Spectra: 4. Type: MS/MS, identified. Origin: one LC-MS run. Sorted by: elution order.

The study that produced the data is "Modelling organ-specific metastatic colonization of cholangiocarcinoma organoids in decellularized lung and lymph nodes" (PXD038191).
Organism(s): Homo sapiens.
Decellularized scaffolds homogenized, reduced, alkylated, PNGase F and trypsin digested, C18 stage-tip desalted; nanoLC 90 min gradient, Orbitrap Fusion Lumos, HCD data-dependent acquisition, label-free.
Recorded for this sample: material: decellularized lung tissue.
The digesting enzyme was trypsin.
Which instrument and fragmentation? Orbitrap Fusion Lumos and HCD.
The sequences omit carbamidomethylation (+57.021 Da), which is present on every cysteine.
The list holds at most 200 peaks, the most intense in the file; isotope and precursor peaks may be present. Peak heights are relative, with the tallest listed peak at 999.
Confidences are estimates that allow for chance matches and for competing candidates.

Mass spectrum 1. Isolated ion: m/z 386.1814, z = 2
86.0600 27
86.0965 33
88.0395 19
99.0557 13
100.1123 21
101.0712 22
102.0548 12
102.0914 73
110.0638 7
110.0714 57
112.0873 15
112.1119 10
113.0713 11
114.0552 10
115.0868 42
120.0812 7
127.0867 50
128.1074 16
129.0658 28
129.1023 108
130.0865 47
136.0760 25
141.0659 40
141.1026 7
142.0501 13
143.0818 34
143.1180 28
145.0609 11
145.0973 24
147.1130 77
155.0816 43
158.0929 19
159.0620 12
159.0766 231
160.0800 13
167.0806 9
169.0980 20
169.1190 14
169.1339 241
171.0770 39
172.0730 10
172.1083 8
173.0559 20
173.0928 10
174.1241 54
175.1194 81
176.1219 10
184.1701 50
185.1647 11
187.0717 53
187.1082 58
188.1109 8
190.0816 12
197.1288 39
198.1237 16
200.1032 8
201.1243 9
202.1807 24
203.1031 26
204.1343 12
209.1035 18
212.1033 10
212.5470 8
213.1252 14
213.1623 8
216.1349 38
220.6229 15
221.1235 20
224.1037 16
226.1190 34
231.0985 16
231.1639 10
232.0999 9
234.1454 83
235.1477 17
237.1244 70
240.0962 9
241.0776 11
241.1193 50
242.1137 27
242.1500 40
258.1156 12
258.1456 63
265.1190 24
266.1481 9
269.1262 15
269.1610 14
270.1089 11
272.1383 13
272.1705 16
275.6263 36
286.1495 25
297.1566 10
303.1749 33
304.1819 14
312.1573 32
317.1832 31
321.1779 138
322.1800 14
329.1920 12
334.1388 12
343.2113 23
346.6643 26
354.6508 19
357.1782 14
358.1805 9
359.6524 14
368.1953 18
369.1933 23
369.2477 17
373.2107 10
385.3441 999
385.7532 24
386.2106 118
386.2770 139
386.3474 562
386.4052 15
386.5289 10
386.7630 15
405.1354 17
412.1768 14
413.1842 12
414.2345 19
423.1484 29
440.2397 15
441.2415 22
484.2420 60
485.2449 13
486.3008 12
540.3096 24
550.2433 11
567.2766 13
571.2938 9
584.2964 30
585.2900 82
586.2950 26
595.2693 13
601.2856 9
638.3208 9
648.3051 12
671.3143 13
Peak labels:
m/z 159.08: a2
m/z 321.18: y3
m/z 129.10: y1-H2O
m/z 234.15: y2
m/z 585.29: y5
m/z 147.11: y1
m/z 484.24: y4
m/z 187.07: b2
m/z 130.09: y1-NH3
m/z 216.13: y2-H2O
m/z 586.30: y5 isotope
m/z 136.08: Y immonium
m/z 88.04: a1
m/z 235.15: y2 isotope
m/z 322.18: y3 isotope
m/z 485.24: y4 isotope
m/z 567.28: y5-H2O
m/z 160.08: a2 isotope
m/z 270.11: b3-H2O
m/z 638.32: y6-H2O
Peptide call: DATYSSK
Confidence: 95%
Chemical formula: C32H50N8O14 | Theoretical neutral mass: 770.3446 Da | Cleavages seen: 5 of 6 | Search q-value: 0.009 | Species: Homo sapiens

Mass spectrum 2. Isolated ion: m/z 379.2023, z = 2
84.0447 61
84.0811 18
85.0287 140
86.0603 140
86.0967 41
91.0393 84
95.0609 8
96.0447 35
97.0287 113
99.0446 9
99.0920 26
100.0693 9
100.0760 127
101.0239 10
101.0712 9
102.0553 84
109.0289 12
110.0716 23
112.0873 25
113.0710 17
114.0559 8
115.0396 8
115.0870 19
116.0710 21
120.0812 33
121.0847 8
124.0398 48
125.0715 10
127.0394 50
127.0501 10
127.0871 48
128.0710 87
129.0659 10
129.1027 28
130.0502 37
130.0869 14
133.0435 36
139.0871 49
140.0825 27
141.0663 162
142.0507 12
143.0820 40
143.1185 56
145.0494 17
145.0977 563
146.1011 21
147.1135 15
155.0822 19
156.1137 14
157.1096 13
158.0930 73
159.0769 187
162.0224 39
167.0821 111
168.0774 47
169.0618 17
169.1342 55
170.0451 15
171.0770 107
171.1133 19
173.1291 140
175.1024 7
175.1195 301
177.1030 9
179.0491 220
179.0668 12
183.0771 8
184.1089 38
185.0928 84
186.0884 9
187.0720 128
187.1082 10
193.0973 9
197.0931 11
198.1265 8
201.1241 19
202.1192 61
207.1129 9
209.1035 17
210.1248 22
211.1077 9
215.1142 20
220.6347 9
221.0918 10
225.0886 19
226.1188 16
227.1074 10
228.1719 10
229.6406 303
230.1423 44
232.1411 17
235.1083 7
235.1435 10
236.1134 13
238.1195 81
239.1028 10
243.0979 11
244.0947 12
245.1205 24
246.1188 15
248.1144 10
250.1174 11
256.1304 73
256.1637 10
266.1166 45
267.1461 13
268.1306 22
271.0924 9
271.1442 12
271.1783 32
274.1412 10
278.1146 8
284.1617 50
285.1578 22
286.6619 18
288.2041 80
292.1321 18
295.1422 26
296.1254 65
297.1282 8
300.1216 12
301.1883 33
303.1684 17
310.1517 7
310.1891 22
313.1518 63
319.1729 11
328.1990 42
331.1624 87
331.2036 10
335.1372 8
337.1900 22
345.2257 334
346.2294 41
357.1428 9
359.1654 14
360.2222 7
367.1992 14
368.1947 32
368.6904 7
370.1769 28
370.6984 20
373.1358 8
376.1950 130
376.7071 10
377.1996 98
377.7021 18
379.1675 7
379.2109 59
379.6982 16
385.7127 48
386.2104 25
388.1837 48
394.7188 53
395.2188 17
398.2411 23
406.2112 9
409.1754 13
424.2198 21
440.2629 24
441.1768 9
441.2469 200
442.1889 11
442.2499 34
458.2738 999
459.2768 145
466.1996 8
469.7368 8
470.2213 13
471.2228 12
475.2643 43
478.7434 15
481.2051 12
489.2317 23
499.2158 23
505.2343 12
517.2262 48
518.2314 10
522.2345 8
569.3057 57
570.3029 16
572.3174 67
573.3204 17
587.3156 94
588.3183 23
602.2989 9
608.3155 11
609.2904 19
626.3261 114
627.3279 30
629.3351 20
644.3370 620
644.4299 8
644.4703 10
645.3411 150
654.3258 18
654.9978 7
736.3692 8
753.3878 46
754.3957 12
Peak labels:
m/z 175.12: y1
m/z 376.20: y4
m/z 158.09: a2
m/z 572.32: y6
m/z 84.04: Q-NH3 immonium
m/z 168.08: b2-H2O
m/z 266.12: b3-NH3
m/z 475.26: y5
m/z 112.09: R-NH3 immonium
m/z 629.34: y7
m/z 215.11: y2-NH3
m/z 286.66: y6++
m/z 169.06: b2-NH3
m/z 573.32: y6 isotope
m/z 232.14: y2
m/z 359.17: y4-NH3
m/z 157.11: y1-H2O
m/z 319.17: y3
m/z 186.09: b2
m/z 101.07: a1
Peptide call: QGPVGSGR
Confidence: 90%
Chemical formula: C30H52N12O11 | Theoretical neutral mass: 756.3879 Da | Cleavages seen: 7 of 7 | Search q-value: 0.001 | Species: Homo sapiens

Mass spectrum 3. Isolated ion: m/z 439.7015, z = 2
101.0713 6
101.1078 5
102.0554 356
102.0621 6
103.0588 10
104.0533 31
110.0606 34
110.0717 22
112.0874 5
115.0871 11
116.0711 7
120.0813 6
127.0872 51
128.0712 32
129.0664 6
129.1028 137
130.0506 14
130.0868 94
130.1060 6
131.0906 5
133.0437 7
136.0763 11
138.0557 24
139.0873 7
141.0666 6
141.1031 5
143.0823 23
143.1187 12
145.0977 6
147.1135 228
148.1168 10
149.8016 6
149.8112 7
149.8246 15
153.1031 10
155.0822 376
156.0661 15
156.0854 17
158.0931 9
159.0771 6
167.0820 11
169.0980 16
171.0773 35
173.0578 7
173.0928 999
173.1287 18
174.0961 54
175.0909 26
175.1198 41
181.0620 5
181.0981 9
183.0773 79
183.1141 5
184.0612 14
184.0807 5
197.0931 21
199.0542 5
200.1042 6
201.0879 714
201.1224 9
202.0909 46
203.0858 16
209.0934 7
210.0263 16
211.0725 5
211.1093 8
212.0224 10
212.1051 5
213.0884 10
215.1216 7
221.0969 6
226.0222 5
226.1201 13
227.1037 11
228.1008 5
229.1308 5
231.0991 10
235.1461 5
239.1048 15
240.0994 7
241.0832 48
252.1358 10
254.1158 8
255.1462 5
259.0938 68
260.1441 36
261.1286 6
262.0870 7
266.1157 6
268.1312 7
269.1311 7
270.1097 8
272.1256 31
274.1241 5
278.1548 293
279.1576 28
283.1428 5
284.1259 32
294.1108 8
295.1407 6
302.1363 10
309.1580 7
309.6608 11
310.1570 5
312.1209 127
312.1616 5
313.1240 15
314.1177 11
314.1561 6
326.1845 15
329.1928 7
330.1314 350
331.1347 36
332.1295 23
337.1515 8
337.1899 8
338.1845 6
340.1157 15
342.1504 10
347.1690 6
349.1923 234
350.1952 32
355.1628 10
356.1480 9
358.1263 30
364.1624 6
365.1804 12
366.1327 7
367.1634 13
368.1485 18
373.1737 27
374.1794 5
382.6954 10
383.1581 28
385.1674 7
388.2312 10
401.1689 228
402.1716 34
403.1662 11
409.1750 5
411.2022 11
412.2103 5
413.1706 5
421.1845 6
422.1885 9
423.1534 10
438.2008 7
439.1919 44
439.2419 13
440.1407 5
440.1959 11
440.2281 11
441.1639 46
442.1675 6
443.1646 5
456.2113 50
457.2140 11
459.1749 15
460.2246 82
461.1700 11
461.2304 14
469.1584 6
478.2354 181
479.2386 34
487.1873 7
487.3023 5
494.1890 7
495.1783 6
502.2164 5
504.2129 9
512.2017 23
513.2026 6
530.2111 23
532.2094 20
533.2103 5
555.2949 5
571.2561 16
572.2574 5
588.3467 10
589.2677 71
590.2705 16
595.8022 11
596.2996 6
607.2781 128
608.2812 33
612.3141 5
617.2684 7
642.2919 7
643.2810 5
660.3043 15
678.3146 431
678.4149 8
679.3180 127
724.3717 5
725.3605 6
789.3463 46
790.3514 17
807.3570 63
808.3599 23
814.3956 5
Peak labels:
m/z 173.09: a2
m/z 201.09: b2
m/z 678.31: y6
m/z 102.06: E immonium
m/z 330.13: internal EAE
m/z 278.15: y2
m/z 349.19: y3
m/z 401.17: b4
m/z 147.11: y1
m/z 478.24: y4
m/z 129.10: y1-H2O
m/z 607.28: y5
m/z 312.12: internal EAE-H2O
m/z 679.32: y6 isotope
m/z 130.09: y1-NH3
m/z 460.22: y4-H2O
m/z 183.08: b2-H2O
m/z 589.27: y5-H2O
m/z 259.09: internal EE
m/z 807.36: y7
m/z 174.10: a2 isotope
m/z 241.08: internal EE-H2O
m/z 202.09: b2 isotope
m/z 789.35: y7-H2O
m/z 331.13: internal EAE isotope
m/z 260.14: y2-H2O
m/z 479.24: y4 isotope
m/z 402.17: b4 isotope
m/z 608.28: y5 isotope
m/z 350.20: y3 isotope
m/z 272.13: b3
m/z 104.05: M immonium
m/z 279.16: y2 isotope
m/z 383.16: b4-H2O
m/z 373.17: a4
m/z 175.09: internal AM-CO
m/z 808.36: y7 isotope
m/z 512.20: b5-H2O
m/z 530.21: b5
m/z 332.13: internal EAM
m/z 790.35: y7-H2O isotope
m/z 590.27: y5-H2O isotope
m/z 203.09: internal AM
m/z 660.30: y6-H2O
m/z 459.17: internal EAEE
m/z 313.12: internal EAE-H2O isotope
m/z 461.23: y4-H2O isotope
m/z 461.17: internal EEAM
m/z 314.12: internal EAM-H2O
m/z 231.10: internal EE-CO
m/z 148.12: y1 isotope
m/z 103.06: E immonium isotope
m/z 254.12: b3-H2O
m/z 513.20: b5-H2O isotope
m/z 130.11: y1-H2O isotope
m/z 295.14: y5-H2O++
m/z 261.13: y2-NH3
m/z 184.08: b2-H2O isotope
m/z 502.22: a5
m/z 131.09: y1-NH3 isotope
m/z 101.11: K immonium
m/z 374.18: a4 isotope
Peptide call: AEAEEAMK
Confidence: 99%
Chemical formula: C35H59N9O15S | Theoretical neutral mass: 877.3851 Da | Cleavages seen: 7 of 7 | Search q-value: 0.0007 | Species: Homo sapiens

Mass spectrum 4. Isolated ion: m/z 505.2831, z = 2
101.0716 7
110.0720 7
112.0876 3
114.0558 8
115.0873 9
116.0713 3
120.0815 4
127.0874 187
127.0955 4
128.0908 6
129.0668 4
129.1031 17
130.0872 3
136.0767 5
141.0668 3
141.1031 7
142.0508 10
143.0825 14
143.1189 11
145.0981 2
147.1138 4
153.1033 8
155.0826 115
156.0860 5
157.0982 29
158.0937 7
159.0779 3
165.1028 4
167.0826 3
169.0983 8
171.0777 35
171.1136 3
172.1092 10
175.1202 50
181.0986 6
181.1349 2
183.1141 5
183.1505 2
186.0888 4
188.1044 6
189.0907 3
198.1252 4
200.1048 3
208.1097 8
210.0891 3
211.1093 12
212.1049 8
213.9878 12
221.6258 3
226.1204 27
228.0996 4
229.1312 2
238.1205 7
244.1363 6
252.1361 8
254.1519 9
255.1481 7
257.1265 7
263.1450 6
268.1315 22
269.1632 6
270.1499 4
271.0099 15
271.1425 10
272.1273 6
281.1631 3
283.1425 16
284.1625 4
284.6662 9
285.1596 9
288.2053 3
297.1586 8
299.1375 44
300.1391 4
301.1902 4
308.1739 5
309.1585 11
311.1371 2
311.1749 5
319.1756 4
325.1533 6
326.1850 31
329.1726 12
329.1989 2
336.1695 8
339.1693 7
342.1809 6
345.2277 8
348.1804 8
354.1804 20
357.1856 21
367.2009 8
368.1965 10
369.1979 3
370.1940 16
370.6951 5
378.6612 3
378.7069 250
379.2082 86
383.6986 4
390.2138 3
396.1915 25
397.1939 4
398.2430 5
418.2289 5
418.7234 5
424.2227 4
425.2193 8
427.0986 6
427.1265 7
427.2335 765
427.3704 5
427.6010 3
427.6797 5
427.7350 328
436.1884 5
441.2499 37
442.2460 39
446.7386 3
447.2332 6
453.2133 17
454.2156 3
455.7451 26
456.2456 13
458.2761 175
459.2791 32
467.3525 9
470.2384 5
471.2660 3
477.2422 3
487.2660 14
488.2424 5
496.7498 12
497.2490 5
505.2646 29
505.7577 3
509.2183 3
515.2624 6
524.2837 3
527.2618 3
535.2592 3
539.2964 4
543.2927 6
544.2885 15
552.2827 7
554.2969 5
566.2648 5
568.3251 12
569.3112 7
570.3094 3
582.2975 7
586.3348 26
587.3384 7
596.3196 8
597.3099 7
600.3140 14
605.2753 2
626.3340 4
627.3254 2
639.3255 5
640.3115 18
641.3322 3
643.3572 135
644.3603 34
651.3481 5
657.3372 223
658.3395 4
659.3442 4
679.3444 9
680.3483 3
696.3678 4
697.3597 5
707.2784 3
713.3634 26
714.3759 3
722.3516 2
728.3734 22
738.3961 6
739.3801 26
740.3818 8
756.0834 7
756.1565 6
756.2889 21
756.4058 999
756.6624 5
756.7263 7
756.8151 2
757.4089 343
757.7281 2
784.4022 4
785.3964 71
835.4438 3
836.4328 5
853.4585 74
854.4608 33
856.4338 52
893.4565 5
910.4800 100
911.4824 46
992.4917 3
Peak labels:
m/z 756.41: y7
m/z 427.23: y8++
m/z 378.71: y7++
m/z 657.34: y6
m/z 910.48: y9
m/z 379.21: y7++ isotope
m/z 853.46: y8
m/z 175.12: y1
m/z 911.48: y9 isotope
m/z 854.46: y8 isotope
m/z 157.10: b2
m/z 739.38: y7-NH3
m/z 455.75: y9++
m/z 640.31: y6-NH3
m/z 129.10: a2
m/z 370.19: y7-NH3++
m/z 600.31: y5
m/z 456.25: y9++ isotope
m/z 329.17: y6++
m/z 254.15: b3
m/z 740.38: y7-NH3 isotope
m/z 158.09: y1-NH3
m/z 738.40: y7-H2O
m/z 447.23: y9-NH3++
m/z 418.72: y8-NH3++
m/z 836.43: y8-NH3
m/z 370.70: y7-NH3++ isotope
m/z 893.46: y9-NH3
m/z 639.33: y6-H2O
m/z 658.34: y6 isotope
m/z 835.44: b9
m/z 446.74: y9-H2O++
m/z 112.09: R-NH3 immonium
Peptide call: VGPVGDPGRR
Confidence: 98%
Chemical formula: C42H72N16O13 | Theoretical neutral mass: 1008.5465 Da | Cleavages seen: 6 of 9 | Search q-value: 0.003 | Species: Homo sapiens